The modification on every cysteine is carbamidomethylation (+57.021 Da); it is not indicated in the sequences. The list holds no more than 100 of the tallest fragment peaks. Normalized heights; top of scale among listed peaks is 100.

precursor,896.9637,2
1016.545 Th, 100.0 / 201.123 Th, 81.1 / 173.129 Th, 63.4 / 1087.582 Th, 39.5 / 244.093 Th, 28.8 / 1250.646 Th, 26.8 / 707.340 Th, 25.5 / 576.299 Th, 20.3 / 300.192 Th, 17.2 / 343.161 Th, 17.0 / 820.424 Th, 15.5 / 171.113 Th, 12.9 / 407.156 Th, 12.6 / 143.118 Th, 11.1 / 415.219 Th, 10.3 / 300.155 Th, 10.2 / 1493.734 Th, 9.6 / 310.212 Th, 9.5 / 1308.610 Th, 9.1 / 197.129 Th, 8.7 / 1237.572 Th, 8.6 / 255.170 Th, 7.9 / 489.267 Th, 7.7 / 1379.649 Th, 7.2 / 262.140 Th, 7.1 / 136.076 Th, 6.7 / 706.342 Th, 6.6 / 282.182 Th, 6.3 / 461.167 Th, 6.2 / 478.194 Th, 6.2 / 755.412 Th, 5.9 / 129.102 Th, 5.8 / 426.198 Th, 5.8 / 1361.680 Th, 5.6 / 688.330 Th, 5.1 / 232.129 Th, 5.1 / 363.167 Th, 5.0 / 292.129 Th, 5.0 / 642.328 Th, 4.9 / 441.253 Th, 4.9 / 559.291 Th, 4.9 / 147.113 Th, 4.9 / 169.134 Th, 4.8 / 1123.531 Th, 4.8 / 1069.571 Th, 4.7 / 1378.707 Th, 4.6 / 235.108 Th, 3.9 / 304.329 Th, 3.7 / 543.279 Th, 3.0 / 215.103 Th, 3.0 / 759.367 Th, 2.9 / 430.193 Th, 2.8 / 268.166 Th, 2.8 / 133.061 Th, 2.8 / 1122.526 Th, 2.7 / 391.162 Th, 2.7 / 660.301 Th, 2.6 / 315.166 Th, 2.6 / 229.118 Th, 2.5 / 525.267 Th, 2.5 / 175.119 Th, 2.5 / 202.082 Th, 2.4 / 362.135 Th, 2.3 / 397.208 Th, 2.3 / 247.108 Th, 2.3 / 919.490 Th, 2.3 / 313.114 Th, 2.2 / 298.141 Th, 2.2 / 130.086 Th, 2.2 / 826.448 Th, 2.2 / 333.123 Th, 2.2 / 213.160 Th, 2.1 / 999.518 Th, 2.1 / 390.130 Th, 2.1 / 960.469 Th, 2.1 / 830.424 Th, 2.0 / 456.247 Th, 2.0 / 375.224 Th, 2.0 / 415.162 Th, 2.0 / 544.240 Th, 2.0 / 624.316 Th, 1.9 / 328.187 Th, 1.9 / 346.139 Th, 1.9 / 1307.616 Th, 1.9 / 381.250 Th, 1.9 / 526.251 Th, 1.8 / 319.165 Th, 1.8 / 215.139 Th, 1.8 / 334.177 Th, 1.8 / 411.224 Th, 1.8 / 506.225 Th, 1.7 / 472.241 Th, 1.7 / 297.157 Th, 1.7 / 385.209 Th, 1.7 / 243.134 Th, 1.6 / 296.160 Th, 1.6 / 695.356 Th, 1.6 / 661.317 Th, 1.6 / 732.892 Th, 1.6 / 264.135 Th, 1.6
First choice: SLVDQYAPVIMSNIDK
Assignment confidence: 99%
Molecular formula: C79H129N19O26S | Theoretical neutral mass: 1791.9077 Da | Precursor mass error: +2.9 ppm | Precursor neutral mass: 1791.913 Da | Stretches of unproven order: S1-L2
What each peak is:
* 129.102 = y1-18
* 130.086 = y1-17
* 136.076 = Y immonium
* 147.113 = y1
* 169.134 = PV-28 internal
* 173.129 = a2
* 197.129 = PV internal
* 201.123 = b2
* 202.082 = SN internal
* 213.160 = LV internal
* 215.103 = VD internal
* 229.118 = ID internal
* 235.108 = YA internal
* 244.093 = DQ internal
* 262.140 = y2
* 264.135 = QY-28 internal
* 268.166 = APV internal
* 282.182 = b3-18
* 292.129 = QY internal
* 297.157 = SNI-18 internal
* 300.192 = b3
* 310.212 = PVI internal
* 315.166 = SNI internal
* 328.187 = LVD internal
* 333.123 = MSN internal
* 343.161 = VDQ internal
* 363.167 = QYA internal
* 375.224 = y3
* 381.250 = APVI internal
* 397.208 = b4-18
* 407.156 = DQY internal
* 415.219 = b4
* 430.193 = SNID internal
* 441.253 = PVIM internal
* 456.247 = LVDQ internal
* 472.241 = y4-17
* 478.194 = DQYA internal
* 489.267 = y4
* 506.225 = VDQY internal
* 525.267 = b5-18
* 526.251 = b5-17
* 543.279 = b5
* 576.299 = y5
* 642.328 = PVIMSN internal
* 688.330 = b6-18
* 706.342 = b6
* 707.340 = y6
* 759.367 = b7-18
* 820.424 = y7
* 919.490 = y8
* 999.518 = y9-17
* 1016.545 = y9
* 1087.582 = y10
* 1250.646 = y11
* 1361.680 = y12-17
* 1378.707 = y12
* 1493.734 = y13
Probable second peptide in the scan: AVELAANYEYMTFIR (2+), giving b2 171.113, y1 175.119, b3 300.155, y6 830.424, y8 1122.526, y10 1307.616

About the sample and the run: Protease used: trypsin. The mass spectrometer used for acquisition was Q Exactive.